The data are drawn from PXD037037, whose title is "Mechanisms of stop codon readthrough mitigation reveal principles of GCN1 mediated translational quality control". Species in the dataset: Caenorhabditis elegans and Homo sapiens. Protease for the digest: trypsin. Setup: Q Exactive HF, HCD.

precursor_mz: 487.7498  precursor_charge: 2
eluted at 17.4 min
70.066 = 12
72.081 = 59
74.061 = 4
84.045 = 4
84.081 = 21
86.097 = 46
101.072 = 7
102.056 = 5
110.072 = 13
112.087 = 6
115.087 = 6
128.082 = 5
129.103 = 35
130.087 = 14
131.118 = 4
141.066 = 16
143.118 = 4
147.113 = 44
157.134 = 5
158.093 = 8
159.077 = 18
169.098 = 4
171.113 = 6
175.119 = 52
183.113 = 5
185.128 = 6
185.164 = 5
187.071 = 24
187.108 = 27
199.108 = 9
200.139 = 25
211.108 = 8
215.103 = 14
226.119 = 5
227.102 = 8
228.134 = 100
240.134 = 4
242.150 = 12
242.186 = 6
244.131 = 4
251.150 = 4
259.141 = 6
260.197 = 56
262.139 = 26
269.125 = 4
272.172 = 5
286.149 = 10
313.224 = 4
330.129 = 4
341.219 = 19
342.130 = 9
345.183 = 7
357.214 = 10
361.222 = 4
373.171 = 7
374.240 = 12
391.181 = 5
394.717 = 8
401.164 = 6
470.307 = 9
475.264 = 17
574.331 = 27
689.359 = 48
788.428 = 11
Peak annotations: 72.08 -> immonium V; 175.12 -> y1; 689.36 -> y5; 574.33 -> y4; 187.07 -> b2; 159.08 -> a2; 475.26 -> y3; 788.43 -> y6; 158.09 -> y1-NH3; 394.72 -> y6 2+; 373.17 -> a4; 345.18 -> y5 2+; 112.09 -> immonium R-NH3; 401.16 -> b4; 330.13 -> int. DVD; 361.22 -> y2
Possible sequences:
* ADVDVNK[Carboxymethyl]R (prob. 0.75)